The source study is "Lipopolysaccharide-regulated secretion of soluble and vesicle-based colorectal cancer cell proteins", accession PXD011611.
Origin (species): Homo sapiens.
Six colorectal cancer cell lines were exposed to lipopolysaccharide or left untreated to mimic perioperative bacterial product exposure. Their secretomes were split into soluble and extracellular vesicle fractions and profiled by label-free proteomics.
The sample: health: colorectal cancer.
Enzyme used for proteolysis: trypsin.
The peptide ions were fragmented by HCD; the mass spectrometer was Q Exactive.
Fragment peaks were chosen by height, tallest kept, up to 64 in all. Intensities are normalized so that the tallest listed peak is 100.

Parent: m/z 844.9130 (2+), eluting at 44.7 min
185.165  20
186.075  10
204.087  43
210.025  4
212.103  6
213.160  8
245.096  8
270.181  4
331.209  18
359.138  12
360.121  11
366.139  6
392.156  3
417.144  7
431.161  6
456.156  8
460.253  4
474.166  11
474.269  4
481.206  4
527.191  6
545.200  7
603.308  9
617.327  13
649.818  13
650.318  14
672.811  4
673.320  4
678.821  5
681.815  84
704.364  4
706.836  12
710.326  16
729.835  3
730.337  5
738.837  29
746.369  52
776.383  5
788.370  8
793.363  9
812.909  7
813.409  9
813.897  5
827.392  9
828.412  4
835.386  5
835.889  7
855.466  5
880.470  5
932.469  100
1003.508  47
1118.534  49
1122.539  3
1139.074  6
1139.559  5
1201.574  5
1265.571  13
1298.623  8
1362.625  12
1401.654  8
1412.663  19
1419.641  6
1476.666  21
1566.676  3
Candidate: LVGGPM[Oxidation]DASVEE[Methyl]E[Methyl]GVR
Est. probability: 60%
Other candidates: LVGGPM[Oxidation]DASVE[Methyl]E[Methyl]EGVR (15%); LVGGPM[Oxidation]DASVE[Methyl]EE[Methyl]GVR (15%)
Localization is not certain.
Protein's organism: Homo sapiens
Neutral mass: 1687.811 Da
Annotation, taking the likeliest candidate:
- 185.165: a2
- 212.103: int. GGP
- 213.160: b2
- 245.096: int. PM[Oxidation]
- 270.181: b3
- 331.209: y3
- 359.138: int. GGPM[Oxidation]
- 360.121: int. PM[Oxidation]D
- 417.144: int. GPM[Oxidation]D
- 431.161: int. PM[Oxidation]DA
- 474.269: y4
- 617.327: y5
- 649.818: y12-CH4SO²⁺
- 650.318: y12-CH4SO²⁺ isotope
- 672.811: y12-H2O²⁺
- 681.815: y12²⁺
- 706.836: y14-CH4SO²⁺
- 710.326: y13²⁺
- 729.835: y14-H2O²⁺
- 738.837: y14²⁺
- 746.369: y6
- 788.370: y15²⁺
- 812.909: precursor-CH4SO²⁺
- 813.409: precursor-CH4SO²⁺ isotope
- 828.412: y7-NH3
- 932.469: y8
- 1003.508: y9
- 1118.534: y10
- 1201.574: y11-CH4SO
- 1265.571: y11
- 1298.623: y12-CH4SO
- 1362.625: y12
- 1412.663: y14-CH4SO
- 1419.641: y13
- 1476.666: y14